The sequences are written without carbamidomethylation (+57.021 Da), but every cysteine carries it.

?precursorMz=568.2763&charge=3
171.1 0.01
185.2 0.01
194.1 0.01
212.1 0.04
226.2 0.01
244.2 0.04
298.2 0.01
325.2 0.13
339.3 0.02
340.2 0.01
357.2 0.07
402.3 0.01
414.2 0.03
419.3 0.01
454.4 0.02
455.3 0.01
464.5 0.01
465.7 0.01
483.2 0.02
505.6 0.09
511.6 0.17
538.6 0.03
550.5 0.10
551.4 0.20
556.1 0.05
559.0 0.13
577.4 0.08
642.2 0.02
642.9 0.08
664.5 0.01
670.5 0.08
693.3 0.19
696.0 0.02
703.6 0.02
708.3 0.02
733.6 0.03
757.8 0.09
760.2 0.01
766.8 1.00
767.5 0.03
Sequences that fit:
  AVFTMPETMSQER(+10)R(+10) [90%]
Mods: a heavy SILAC label on R13 and a heavy SILAC label on R14
Monoisotopic mass: 1701.8081 Da
Backbone bonds with an ion: 4 of 13
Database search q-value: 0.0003
Organism: Staphylococcus aureus
Observed mass: 1701.807 Da
Residues the ladder does not order: A1-V2, P6-R14
Peak labels: 511.6 (y12+++); 550.5 (b5); 577.4 (y9++); 642.9 (y10++); 693.3 (y11++); 757.8 (y12-H2O++); 766.8 (y12++)

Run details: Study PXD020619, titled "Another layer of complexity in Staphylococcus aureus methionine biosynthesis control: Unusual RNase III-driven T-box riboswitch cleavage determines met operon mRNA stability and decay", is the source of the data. Sample species: Staphylococcus aureus subsp. aureus str. Newman. Sample conditions: strain: Newman; material: cells; medium: chemically defined medium without methionine; treatment: methionine addition after methionine deprivation; dose: 10 mM methionine. The proteins underwent trypsin digestion. Fragments were measured at unit resolution, so match them within 0.5 m/z.